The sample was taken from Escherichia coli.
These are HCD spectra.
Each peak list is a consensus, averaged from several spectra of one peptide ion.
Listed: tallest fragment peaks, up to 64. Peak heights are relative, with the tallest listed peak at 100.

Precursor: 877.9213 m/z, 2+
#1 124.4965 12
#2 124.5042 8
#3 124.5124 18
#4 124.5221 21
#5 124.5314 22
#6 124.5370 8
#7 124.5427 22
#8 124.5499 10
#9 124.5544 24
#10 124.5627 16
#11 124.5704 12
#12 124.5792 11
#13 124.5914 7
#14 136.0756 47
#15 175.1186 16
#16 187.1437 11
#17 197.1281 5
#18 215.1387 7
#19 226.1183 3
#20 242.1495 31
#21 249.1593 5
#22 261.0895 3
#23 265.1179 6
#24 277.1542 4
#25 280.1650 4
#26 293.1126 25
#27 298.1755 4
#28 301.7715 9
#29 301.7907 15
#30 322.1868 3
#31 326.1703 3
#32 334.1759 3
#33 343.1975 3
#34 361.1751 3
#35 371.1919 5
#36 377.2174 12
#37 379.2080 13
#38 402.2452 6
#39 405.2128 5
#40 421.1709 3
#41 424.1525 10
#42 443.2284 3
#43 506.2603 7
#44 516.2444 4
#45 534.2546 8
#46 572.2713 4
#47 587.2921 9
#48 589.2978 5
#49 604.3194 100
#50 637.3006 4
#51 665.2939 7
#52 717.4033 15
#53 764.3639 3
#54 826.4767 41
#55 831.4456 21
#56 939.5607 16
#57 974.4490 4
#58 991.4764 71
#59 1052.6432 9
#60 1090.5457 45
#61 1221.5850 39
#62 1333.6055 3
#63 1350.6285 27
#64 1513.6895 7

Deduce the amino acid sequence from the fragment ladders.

Precursor m/z 877.9213 at 2+ works out to 1753.828 Da neutral mass.

y fragments, read from the C-terminus, starting with one water and one proton (19.018):
y1 175.1186: +156.1008 = R
y2 322.1868: +147.0682 = F
y3 379.2080: +57.0212 = G
y5 604.3194: +225.1114 = possibly P + Q
y6 717.4033: +113.0839 = L/I
y7 831.4456: +114.0423 = N
y? 991.4764: +160.0308 = possibly C + G
y? 1090.5457: +99.0693 = V
y? 1221.5850: +131.0393 = M
y? 1350.6285: +129.0435 = E
y? 1513.6895: +163.0610 = Y
From the last y ion to the intact peptide (MH+): 241.15 = possibly L/I + Q

With a proton (1.007) as the starting point, the b ladder from the N-terminus reads:
b? 242.1495: +241.1422 = possibly L/I + Q
b? 405.2128: +163.0633 = Y
b? 534.2546: +129.0418 = E
b? 665.2939: +131.0393 = M
b? 764.3639: +99.0700 = V

Putting the steps together: (241.1422 Da)YEMV(160.0308 Da)NL(225.1114 Da)GFR. This is not a full sequence. Read L as L or I.

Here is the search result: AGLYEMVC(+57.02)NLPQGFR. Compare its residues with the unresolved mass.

Gap 241.1422 -> AGL (241.143)
Gap 160.0308 -> C(+57.02) (160.031)
Gap 225.1114 -> PQ (225.111)
The peptide's calculated mass is 1753.828 Da.

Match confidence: 0.99
Identified fragments: y1 = 175.1186; y2 = 322.1868; y3 = 379.2080; y5 = 604.3194; y6 = 717.4033; y7 = 831.4456; y8 = 991.4764; y9 = 1090.5457; y10 = 1221.5850; y11 = 1350.6285; y12 = 1513.6895; b3 = 242.1495; b4 = 405.2128; b5 = 534.2546; b6 = 665.2939; b7 = 764.3639; y5-NH3 = 587.2921; y8-NH3 = 974.4490; y11-NH3 = 1333.6055; b5-H2O = 516.2444; a4 = 377.2174; a5 = 506.2603; a6 = 637.3006; int(PQ) = 226.1183; int(LY-CO) = 249.1593; int(EM) = 261.0895; int(YE-CO) = 265.1179; int(LY) = 277.1542; int(YE) = 293.1126; int(GLY) = 334.1759; int(YEM) = 424.1525; imm(Y) = 136.0756